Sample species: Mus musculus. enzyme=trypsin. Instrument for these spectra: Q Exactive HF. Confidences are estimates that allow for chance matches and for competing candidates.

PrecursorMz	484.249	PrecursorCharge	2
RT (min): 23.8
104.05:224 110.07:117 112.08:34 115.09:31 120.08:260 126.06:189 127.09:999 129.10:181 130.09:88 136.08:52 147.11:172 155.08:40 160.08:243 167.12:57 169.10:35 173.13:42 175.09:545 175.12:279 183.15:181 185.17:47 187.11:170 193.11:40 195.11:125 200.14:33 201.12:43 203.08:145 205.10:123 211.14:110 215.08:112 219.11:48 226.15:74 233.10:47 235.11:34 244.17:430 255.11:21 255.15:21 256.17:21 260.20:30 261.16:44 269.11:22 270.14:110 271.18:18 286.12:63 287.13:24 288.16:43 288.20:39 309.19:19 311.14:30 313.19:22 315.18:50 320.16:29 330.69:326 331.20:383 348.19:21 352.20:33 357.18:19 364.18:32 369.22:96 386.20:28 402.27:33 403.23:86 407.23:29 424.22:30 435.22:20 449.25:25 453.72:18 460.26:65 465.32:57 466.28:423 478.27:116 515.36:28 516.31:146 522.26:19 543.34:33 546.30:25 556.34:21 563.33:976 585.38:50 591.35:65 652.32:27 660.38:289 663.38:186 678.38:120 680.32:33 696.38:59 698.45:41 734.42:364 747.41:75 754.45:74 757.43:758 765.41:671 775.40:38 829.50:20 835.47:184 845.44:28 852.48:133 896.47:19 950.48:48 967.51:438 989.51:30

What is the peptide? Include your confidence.
* AMSSLFSPK, confident

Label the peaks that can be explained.
147.11  y(1)
244.17  y(2)
331.20  y(3)
478.27  y(4)
591.35  y(5)
678.38  y(6)
765.41  y(7)
203.08  b(2)
129.10  y(1)-H2O
130.09  y(1)-NH3
226.15  y(2)-H2O
313.19  y(3)-H2O
460.26  y(4)-H2O
747.41  y(7)-H2O
175.09  a(2)
270.14  int(SSL-H2O)
288.16  int(SSL)
348.19  int(SLF)
435.22  int(SSLF)
104.05  Imm-M
120.08  Imm-F

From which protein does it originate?
Serine--tRNA ligase, cytoplasmic (Sars1, Q8C483), residues 434 to 442.

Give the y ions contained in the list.
y1, y2, y3, y4, y5, y6 and y7.

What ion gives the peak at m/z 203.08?
What appears at m/z 203.08 is b(2), namely the first 2 residues (AM), charge 1+.